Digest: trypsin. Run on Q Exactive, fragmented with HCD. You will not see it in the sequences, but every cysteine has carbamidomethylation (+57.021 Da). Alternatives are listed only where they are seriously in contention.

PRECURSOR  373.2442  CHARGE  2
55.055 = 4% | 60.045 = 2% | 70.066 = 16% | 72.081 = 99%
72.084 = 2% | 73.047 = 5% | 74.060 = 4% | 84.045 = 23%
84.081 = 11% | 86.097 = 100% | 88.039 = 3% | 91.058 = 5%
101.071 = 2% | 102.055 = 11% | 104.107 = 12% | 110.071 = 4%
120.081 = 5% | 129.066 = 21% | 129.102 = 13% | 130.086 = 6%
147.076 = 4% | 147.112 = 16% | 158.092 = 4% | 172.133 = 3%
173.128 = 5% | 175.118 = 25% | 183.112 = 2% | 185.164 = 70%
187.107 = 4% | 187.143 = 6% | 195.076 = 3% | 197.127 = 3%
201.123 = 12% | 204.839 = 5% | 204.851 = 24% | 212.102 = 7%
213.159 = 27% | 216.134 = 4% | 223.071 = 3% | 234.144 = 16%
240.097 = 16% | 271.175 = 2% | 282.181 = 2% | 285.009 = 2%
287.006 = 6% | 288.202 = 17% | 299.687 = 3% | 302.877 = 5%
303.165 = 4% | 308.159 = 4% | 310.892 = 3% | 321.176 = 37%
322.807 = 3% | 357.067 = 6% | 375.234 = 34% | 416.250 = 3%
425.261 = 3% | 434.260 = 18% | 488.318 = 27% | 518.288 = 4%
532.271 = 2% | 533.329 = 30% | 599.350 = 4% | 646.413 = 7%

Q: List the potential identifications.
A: VLVISSK (0.99)

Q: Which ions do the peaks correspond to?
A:
86.097 → imm(L/I)
72.081 → imm(V)
185.164 → a2
321.176 → y3
533.329 → y5
213.159 → b2
434.260 → y4
147.112 → y1
234.144 → y2
129.102 → y1-H2O
201.123 → int(IS)
84.081 → imm(K-NH3)
646.413 → y6
130.086 → y1-NH3
173.128 → int(IS-CO)
303.165 → y3-H2O
216.134 → y2-H2O
416.250 → y4-H2O
60.045 → imm(S)
183.112 → int(IS-H2O)

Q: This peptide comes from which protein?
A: DnaJ homolog subfamily A member 4 (Dnaja4, Q9JMC3), residues 285 to 291.

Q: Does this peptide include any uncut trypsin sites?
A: No.

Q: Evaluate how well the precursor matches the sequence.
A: theoretical_mz=373.2445; error=-0.9 ppm.